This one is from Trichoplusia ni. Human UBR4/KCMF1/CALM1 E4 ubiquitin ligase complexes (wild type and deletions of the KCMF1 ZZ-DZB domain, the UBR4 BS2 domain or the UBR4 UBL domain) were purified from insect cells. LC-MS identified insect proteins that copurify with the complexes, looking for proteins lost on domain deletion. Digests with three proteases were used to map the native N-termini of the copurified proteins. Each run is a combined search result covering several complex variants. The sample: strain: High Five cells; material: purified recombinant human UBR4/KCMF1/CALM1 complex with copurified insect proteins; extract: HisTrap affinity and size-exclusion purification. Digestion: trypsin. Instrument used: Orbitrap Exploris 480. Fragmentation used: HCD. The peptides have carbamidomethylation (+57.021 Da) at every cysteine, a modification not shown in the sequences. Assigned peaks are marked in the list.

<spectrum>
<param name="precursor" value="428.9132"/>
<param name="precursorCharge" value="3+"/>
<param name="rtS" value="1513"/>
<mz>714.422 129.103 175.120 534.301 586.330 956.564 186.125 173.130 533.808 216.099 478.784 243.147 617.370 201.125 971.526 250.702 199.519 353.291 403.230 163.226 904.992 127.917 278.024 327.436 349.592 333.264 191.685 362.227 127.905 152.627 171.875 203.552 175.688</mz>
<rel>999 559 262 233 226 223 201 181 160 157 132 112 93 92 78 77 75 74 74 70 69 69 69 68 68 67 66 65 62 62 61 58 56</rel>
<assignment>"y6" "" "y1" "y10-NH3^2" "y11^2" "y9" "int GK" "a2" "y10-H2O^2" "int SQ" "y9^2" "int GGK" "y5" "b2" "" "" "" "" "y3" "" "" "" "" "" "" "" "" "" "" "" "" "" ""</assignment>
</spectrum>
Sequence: ISQGGKPTLIDR [confident, 99%]
PTMs: none
Monoisotopic mass: 1283.7197 Da
Precursor mass error: -1.5 ppm
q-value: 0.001
Order not shown by the fragments: G4-K6, T8-L9, I10-D11